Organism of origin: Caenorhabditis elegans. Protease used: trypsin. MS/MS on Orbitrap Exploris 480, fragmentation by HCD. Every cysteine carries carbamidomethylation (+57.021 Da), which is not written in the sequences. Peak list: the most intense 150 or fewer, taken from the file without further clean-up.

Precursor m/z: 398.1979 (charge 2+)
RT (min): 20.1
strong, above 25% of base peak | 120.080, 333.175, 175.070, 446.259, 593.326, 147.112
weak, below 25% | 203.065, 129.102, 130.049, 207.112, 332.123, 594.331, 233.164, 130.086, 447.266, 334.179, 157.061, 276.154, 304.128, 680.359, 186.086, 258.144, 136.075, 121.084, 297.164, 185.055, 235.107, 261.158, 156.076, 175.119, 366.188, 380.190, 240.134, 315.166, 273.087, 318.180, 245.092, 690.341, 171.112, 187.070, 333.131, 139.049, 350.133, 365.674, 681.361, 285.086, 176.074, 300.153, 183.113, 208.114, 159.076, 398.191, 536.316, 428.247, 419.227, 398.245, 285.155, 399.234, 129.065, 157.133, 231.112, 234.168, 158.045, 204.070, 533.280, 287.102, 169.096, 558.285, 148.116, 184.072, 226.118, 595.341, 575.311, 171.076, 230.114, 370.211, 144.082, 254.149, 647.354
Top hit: DSFIGEK - 99%
Modifications: none | Elemental formula: C35H54N8O13 | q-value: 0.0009 | Species: Caenorhabditis elegans | Stretches of unproven order: none
Ions assigned:
120.080	imm F
121.084	imm F+i
129.102	y1-H2O
130.086	y1-NH3
147.112	y1
148.116	y1+i
159.076	int(GE-CO)
171.112	int(IG)
175.070	a2
176.074	a2+i
185.055	b2-H2O
187.070	int(GE)
203.065	b2
204.070	b2+i
207.112	int(SF-CO)
208.114	int(SF-CO)+i
233.164	int(FI-CO)
234.168	int(FI-CO)+i
235.107	int(SF)
258.144	y2-H2O
261.158	int(FI)
276.154	y2
297.164	y5^2
300.153	int(IGE)
315.166	y3-H2O
318.180	int(FIG)
332.123	b3-H2O
333.175	y3
334.179	y3+i
350.133	b3
428.247	y4-H2O
446.259	y4
447.266	y4+i
575.311	y5-H2O
593.326	y5
594.331	y5+i
680.359	y6
681.361	y6+i